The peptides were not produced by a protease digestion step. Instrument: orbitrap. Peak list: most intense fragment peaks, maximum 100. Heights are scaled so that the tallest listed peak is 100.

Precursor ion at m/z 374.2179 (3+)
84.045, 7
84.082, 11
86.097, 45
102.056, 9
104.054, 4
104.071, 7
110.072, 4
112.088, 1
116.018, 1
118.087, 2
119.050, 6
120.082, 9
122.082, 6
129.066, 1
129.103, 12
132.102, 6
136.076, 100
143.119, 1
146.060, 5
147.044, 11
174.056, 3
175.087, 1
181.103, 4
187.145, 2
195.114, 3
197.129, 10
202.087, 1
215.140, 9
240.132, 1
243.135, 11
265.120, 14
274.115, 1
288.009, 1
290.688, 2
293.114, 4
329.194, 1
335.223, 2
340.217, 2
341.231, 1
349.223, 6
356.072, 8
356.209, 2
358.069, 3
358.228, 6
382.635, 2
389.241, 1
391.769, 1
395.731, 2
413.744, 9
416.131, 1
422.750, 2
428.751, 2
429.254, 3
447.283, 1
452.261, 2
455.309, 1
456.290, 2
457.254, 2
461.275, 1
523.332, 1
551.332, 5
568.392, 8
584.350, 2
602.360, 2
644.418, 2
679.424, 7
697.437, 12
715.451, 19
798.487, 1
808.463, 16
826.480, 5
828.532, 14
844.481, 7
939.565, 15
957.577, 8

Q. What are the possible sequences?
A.
1. YELARVKEI (confidence 99%)

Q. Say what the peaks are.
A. Y immonium (136.076), L/I immonium (86.097), y6 (715.451), y8-18 (939.565), a2 (265.120), y7 (828.532), y6-18 (697.437), y2-18 (243.135), K-17 immonium (84.082), E immonium (102.056), y8 (957.577), E-18 immonium (84.045), y6-18(2+) (349.223), y6(2+) (358.228), y1 (132.102), b2 (293.114), y5 (644.418), internal-LAR (341.231), R-17 immonium (112.088), y3 (389.241), internal-ARVK (455.309)

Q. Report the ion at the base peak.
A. Ion Y immonium is the peak at m/z 136.076: the immonium ion of tyrosine.